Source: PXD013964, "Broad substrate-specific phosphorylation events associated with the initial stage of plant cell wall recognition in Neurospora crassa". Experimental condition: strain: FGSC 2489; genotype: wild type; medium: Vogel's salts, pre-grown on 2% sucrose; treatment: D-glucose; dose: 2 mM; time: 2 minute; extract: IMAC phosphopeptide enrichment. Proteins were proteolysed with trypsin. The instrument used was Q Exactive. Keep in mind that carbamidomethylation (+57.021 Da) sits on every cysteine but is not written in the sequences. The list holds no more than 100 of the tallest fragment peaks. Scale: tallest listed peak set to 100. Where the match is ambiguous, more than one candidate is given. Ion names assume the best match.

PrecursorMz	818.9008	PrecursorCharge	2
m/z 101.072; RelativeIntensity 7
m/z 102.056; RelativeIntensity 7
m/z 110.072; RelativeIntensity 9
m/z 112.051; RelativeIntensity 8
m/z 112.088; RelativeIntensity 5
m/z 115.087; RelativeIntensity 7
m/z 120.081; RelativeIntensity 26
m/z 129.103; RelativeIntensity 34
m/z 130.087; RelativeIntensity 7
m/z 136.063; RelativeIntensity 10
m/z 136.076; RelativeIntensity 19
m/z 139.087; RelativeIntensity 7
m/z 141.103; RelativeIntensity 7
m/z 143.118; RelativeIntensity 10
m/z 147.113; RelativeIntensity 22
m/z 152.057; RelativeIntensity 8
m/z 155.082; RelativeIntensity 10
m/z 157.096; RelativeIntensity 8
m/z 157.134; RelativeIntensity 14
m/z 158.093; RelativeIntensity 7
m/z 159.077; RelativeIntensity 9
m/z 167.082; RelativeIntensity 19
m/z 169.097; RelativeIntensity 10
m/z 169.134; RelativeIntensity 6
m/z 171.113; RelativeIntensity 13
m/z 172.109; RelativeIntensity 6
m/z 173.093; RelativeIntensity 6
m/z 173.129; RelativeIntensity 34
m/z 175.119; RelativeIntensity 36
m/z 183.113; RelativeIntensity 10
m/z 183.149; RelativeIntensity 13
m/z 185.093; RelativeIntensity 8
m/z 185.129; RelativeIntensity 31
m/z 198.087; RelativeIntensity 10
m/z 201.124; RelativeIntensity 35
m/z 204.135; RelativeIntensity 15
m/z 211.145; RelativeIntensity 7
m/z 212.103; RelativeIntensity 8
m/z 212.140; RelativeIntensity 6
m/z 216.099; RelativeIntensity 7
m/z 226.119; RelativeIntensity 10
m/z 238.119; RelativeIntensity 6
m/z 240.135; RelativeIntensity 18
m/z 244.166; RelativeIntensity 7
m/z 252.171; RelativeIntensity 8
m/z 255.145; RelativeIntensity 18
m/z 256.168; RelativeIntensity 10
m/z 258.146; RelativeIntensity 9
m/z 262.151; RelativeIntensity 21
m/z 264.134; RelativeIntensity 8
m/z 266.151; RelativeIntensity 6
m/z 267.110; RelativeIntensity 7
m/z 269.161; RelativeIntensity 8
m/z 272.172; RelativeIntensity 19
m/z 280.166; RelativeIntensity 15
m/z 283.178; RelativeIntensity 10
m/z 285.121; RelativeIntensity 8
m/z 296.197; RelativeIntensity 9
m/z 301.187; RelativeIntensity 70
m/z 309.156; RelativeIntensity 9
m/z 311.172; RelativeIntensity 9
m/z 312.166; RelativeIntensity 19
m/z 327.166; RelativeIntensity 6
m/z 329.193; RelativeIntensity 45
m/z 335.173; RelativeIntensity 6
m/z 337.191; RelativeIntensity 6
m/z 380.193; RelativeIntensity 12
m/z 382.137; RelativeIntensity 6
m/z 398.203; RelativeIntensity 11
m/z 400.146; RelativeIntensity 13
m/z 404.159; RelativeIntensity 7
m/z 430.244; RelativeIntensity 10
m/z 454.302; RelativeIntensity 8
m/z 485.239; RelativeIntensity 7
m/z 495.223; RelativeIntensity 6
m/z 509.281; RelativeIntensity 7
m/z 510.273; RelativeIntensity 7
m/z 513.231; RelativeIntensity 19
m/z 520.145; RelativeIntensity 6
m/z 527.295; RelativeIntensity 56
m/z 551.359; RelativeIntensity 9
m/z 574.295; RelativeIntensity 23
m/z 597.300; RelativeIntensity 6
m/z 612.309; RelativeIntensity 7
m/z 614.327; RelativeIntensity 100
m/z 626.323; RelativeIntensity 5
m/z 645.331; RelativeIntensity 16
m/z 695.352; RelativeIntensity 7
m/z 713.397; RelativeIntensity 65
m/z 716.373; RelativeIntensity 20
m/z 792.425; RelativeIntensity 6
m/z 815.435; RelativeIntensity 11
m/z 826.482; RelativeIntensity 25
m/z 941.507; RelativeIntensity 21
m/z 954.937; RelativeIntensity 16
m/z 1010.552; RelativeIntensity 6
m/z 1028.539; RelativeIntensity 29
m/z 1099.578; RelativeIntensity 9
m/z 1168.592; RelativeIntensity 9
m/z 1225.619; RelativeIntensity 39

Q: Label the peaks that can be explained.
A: {"R-NH3 immonium": 112.088, "y1-NH3": 158.093, "a2": 173.129, "y1": 175.119, "b2-H2O": 183.113, "b2": 201.124, "int. SIG-H2O": 240.135, "int. SIG": 258.146, "b3-H2O": 296.197, "y3-NH3": 312.166, "y3": 329.193, "y4": 430.244, "y5-H2O": 509.281, "y5-NH3": 510.273, "y5": 527.295, "y6-NH3": 597.300, "y6": 614.327, "y7": 713.397, "y8": 826.482, "y9": 941.507, "y10": 1028.539, "y11": 1099.578, "y12-H3PO4": 1168.592, "y13-H3PO4": 1225.619}

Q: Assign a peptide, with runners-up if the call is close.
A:
#1 LSIGS[Phospho]ASDIVSPTPGR, probability 0.99

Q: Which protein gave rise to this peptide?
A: Cytoplasmic dynein 1 intermediate chain 2 (ro-6, Q7S2K7), residues 33 to 48.

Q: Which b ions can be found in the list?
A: b2.

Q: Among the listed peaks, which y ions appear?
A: y1, y3, y4, y5, y6, y7, y8, y9, y10 and y11.

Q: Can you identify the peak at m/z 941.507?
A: The peak at m/z 941.507 comes from y9, that is, the last 9 residues (DIVSPTPGR), charge 1+.